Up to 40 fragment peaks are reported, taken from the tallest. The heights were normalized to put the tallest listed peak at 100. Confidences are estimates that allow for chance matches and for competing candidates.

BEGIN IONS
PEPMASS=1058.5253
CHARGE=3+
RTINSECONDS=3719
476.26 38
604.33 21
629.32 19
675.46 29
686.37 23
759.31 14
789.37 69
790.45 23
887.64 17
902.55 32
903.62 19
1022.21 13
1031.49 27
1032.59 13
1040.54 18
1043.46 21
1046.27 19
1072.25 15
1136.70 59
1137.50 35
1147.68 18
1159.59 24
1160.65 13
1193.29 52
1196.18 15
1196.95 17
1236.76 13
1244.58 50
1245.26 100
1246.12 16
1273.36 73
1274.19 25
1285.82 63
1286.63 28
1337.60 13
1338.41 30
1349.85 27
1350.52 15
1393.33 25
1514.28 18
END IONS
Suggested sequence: ALESVEGPPPPGNQAAEELQQEINAQSLEK, probability 0.90
Molecular formula: C135H217N37O51
Theoretical neutral mass: 3172.5524 Da
Share of listed intensity explained: 70%
Bond coverage: 16 of 29
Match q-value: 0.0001
Measured neutral mass: 3172.554 Da
Interpreted peaks:
y4+ 476.26
y5+ 604.33
y6+ 675.46
y7+ 789.37
y8+ 902.55
y9+ 1031.49
y10+ 1159.59
y18++ 1022.21
y21++ 1147.68
y22++ 1196.18
y23++ 1244.58
y24++ 1273.36
y25++ 1337.60
b6+ 629.32
b7+ 686.37
b18++ 887.64
b21++ 1072.25
b22++ 1136.70
b23++ 1193.29
b25++ 1285.82
b26++ 1349.85
b27++ 1393.33
b29++ 1514.28
y7+ isotope 790.45
y8+ isotope 903.62
y9+ isotope 1032.59
y10+ isotope 1160.65

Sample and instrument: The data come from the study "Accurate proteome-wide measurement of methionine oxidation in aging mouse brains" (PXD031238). The sample under study is from Mus musculus. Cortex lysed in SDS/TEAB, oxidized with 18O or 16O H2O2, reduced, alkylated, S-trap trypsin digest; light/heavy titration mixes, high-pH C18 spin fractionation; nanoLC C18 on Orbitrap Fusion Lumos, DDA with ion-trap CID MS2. Recorded for this sample: strain: C57BL/6; material: brain cortex. The proteins were cleaved with trypsin. Which instrument and fragmentation? Orbitrap Fusion Lumos and CID. The fragment scans are low resolution (about ±0.5 m/z).